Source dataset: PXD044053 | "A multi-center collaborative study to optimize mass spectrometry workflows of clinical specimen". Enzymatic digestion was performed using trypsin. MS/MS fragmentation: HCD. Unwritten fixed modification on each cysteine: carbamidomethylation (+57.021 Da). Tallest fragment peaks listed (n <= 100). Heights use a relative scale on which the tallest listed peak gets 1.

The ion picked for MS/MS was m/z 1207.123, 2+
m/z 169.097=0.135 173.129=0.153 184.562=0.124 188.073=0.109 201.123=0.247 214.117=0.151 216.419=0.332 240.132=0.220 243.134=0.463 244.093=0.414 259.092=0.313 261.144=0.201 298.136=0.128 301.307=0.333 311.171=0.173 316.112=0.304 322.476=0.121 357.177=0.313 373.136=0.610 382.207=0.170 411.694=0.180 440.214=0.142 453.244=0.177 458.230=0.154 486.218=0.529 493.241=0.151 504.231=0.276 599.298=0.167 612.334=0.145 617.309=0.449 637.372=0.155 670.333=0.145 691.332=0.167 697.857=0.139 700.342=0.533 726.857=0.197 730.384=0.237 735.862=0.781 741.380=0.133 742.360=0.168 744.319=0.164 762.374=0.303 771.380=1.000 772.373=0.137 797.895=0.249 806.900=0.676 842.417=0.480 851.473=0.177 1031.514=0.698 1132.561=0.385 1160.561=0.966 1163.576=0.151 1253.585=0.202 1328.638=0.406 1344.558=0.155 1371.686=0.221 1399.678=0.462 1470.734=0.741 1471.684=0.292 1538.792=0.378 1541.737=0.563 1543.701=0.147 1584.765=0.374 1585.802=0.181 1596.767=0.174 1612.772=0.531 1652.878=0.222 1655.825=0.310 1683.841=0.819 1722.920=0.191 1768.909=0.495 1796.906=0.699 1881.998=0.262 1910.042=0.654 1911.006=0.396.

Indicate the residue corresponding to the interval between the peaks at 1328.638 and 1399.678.
Spacing 71.040 -> alanine (A), residue mass 71.037.

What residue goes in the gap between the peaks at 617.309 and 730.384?
The separation is 113.075, consistent with leucine or isoleucine (L/I) at residue mass 113.084.

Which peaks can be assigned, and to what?
169.097 (int(PA)), 173.129 (a2), 201.123 (b2), 214.117 (int(AAA)), 240.132 (int(PAA)), 243.134 (y2-H2O), 244.093 (int(GGE)), 259.092 (int(EE)), 261.144 (y2), 298.136 (int(EPA)), 311.171 (int(PAAA)), 316.112 (int(GEE)), 357.177 (int(LGGE)), 373.136 (int(GGEE)), 382.207 (int(PAAAA)), 453.244 (int(PAAAAA)), 486.218 (y5-H2O), 504.231 (y5), 599.298 (y6-H2O), 617.309 (y6), 691.332 (b13-H2O²⁺), 700.342 (b13²⁺), 726.857 (b14-H2O²⁺), 730.384 (y7), 735.862 (b14²⁺), 744.319 (b7-H2O), 762.374 (b15-H2O²⁺), 771.380 (b15²⁺), 797.895 (b16-H2O²⁺), 806.900 (b16²⁺), 842.417 (b17²⁺), 1031.514 (b9), 1132.561 (b23-H2O²⁺), 1160.561 (b10), 1163.576 (y23²⁺), 1328.638 (b12), 1371.686 (a13), 1399.678 (b13), 1470.734 (b14), 1538.792 (y16), 1541.737 (b15), 1612.772 (b16), 1655.825 (a17), 1683.841 (b17), 1722.920 (y18), 1768.909 (a18), 1796.906 (b18)

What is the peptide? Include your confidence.
SLTEEMALREPAAAAAALLGGEEI, 0.99

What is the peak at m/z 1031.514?
The peak at m/z 1031.514 belongs to b9, i.e. the first 9 residues (SLTEEMALR), charge 1+.

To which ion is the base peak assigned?
The annotation at m/z 771.380 is b15²⁺, which stands for the first 15 residues (SLTEEMALREPAAAA), charge 2+.

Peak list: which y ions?
y2, y5, y6, y7, y16, y18 and y23.

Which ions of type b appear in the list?
b2, b9, b10, b12, b13, b14, b15, b16, b17 and b18.